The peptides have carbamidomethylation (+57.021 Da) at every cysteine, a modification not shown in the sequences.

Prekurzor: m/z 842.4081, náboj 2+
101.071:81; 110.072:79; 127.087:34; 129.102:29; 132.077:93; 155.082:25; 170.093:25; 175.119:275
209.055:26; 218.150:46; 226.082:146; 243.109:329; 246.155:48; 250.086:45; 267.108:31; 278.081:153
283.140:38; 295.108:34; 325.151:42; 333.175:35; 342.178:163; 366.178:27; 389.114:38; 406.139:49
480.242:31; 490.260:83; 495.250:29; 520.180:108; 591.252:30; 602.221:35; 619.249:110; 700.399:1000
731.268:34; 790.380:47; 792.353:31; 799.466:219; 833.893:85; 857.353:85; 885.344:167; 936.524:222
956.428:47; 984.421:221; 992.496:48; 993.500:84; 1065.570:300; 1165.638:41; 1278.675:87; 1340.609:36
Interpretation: NM[+31.9898]QNVEHVPLSLDR (probable)
Mods: dioxidation on M2
Mass error: -1.8 ppm
Share of listed intensity explained: 81%
Cleavages seen: 9 of 13
Protein match: Proteasome subunit beta type-1 (PSMB1, P20618)
Position in protein: 185-198
Species: Homo sapiens
Labelled peaks: 101.071 immonium Q; 110.072 immonium H; 175.119 y1+; 243.109 internal-QN; 250.086 a2+; 267.108 internal-EH; 278.081 b2+; 342.178 internal-QNV; 366.178 internal-VEH; 389.114 b3-NH3+; 406.139 b3+; 490.260 y4+; 520.180 b4+; 591.252 a5+; 602.221 b5-NH3+; 619.249 b5+; 700.399 y6+; 731.268 b6-NH3+; 799.466 y7+; 833.893 precursor-NH3++; 857.353 a7+; 885.344 b7+; 936.524 y8+; 956.428 a8+; 984.421 b8+; 1065.570 y9+; 1278.675 y11+

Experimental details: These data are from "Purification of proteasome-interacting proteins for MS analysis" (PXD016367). Sample source (organism): Homo sapiens. Experimental condition: strain: HCT116; material: cells; genotype: PSMD6-EGFP-3xFLAG knock-in (homozygous); treatment: formaldehyde cross-linking 0.2%; extract: anti-FLAG pull-down, FLAG peptide elution. The peptides result from digestion with trypsin. Instrument = Q Exactive; fragmentation = HCD.